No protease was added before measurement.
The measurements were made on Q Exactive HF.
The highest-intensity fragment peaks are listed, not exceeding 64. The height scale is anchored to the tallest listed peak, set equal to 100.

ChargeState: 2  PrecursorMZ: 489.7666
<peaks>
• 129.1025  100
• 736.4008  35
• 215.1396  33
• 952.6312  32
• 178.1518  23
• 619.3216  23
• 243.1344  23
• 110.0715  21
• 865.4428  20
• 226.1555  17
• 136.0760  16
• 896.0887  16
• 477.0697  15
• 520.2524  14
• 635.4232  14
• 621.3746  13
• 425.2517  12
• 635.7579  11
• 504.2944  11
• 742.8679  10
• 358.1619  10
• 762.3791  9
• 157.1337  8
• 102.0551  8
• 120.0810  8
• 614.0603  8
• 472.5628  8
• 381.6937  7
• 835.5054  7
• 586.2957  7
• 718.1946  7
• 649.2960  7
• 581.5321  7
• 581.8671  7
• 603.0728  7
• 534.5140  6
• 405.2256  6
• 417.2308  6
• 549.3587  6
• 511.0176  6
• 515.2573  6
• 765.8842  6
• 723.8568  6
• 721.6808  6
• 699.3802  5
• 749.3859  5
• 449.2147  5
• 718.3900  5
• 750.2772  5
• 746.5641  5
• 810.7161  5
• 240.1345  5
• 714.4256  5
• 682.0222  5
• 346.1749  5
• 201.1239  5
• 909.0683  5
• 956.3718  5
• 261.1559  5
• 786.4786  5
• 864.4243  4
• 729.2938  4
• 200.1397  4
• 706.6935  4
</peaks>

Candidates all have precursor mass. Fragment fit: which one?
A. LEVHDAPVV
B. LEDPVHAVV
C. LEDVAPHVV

B fits best.

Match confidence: 99%
Identified fragments:
mz,ion
425.2517,y4
621.3746,y6 +PV
736.4008,y7 +D
865.4428,y8 +E
243.1344,b2 +LE
358.1619,b3 +D
346.1749,b6(2+) +PVH
762.3791,b7 +A
381.6937,b7(2+)
718.3900,y7-H2O
215.1396,a2
405.2256,int. PVHA
449.2147,int. DPVH
504.2944,int. PVHAV
102.0551,imm E
110.0715,imm H